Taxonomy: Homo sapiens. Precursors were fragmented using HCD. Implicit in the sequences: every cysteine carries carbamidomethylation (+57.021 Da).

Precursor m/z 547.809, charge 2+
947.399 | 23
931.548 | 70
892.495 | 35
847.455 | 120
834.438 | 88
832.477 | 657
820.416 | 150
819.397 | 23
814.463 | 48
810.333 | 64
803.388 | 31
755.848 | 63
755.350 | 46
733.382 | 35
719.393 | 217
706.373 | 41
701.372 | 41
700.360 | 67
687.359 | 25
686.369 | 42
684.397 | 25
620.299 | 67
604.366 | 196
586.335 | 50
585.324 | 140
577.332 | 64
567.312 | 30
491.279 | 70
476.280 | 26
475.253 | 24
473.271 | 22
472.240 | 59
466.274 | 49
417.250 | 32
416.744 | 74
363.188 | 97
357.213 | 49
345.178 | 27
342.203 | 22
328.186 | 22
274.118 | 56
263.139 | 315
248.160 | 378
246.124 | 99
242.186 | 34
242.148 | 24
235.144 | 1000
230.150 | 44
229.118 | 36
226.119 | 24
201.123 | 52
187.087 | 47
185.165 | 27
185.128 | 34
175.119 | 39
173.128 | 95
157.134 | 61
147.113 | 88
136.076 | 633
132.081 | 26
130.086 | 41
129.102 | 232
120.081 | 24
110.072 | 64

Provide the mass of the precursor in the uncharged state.
Multiplying (m/z − 1.00728) by 2 gives a neutral mass of 1093.603 Da.

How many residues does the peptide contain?
9 residues.

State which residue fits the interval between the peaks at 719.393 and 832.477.
The distance between the peaks is 113.084, which fits the residue mass of leucine or isoleucine (L/I), 113.084.

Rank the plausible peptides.
YVLDIKDTK [secure, 99%]

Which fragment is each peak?
147.113 = y1 | 248.160 = y2 | 363.188 = y3 | 491.279 = y4 | 604.366 = y5 | 719.393 = y6 | 832.477 = y7 | 416.744 = y7²⁺ | 931.548 = y8 | 466.274 = y8²⁺ | 263.139 = b2 | 847.455 = b7 | 129.102 = y1-H2O | 130.086 = y1-NH3 | 230.150 = y2-H2O | 345.178 = y3-H2O | 473.271 = y4-H2O | 814.463 = y7-H2O | 235.144 = a2 | 201.123 = internal LD-CO | 229.118 = internal LD | 242.186 = internal IK | 328.186 = internal VLD | 342.203 = internal LDI | 357.213 = internal DIK | 472.240 = internal DIKD | 136.076 = imm. Y

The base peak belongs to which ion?
The peak at m/z 235.144 is assigned to a2, which represents the first 2 residues (YV), charge 1+, minus CO.

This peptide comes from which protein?
F-box only protein 42 (FBXO42, Q6P3S6), residues 647 to 655.